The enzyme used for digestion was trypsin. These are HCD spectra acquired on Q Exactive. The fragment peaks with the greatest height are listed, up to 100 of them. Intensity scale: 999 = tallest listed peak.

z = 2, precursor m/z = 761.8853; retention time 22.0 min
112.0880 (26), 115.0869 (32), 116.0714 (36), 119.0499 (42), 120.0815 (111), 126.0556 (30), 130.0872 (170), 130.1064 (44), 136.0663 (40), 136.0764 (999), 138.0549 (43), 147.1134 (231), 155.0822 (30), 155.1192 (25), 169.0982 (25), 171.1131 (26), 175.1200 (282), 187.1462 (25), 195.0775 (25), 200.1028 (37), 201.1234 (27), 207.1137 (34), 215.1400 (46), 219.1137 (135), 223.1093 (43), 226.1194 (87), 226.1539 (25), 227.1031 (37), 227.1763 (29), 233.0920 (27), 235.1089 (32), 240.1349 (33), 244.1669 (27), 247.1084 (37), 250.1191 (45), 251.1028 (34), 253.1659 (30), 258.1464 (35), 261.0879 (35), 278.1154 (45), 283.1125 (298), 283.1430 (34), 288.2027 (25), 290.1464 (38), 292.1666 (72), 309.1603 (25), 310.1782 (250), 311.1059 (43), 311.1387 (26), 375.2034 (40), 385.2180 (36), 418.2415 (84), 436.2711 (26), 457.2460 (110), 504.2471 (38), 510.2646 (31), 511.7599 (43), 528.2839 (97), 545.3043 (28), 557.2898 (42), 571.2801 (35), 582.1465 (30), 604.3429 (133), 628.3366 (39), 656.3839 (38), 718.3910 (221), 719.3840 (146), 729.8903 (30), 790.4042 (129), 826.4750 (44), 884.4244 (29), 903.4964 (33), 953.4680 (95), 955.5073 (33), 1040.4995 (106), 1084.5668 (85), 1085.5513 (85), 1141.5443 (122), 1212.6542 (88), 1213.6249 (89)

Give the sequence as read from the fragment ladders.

The 2+ precursor ion, m/z 761.8853, has neutral mass 1521.756 Da.

y series, C-terminal end first, starting from the mass of water plus a proton (19.018):
y1 147.1134: +128.0956 = K
y2 310.1782: +163.0648 = Y
y3 457.2460: +147.0678 = F
y4 528.2839: +71.0379 = A
y5 656.3839: +128.1000 = K
y7 826.4750: +170.0911 = possibly A + V, or G + L/I (order not shown)
y8 955.5073: +129.0323 = E
y9 1084.5668: +129.0595 = E
y10 1212.6542: +128.0874 = K
From the last y ion to the intact peptide (MH+): 310.11 = possibly M(+15.99) + Y (order not shown)

Sequence with mass gaps: <310.11>KEE<170.0911>KAFYK.

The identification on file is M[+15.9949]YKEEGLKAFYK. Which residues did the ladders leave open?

310.11 Da is M[+15.9949]Y, whose residues add up to 310.099.
170.0911 Da is GL, whose residues add up to 170.106.
Whole peptide: calculated 1521.754 Da, measured 1521.756.

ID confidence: high
Fragment annotation:
120.0815  imm F
130.0872  y(1)-NH3
136.0764  imm Y
147.1134  y(1)
171.1131  int(GL)
219.1137  int(AF)
240.1349  int(KE-H2O)
247.1084  b(2)-CH4SO
258.1464  int(KE)
283.1125  a(2)
283.1430  int(FY-CO)
292.1666  y(2)-H2O
310.1782  y(2)
311.1059  b(2)
311.1387  int(FY)
375.2034  b(3)-CH4SO
457.2460  y(3)
504.2471  b(4)-CH4SO
528.2839  y(4)
656.3839  y(5)
729.8903  precursor-CH4SO++
826.4750  y(7)
955.5073  y(8)
1084.5668  y(9)
1212.6542  y(10)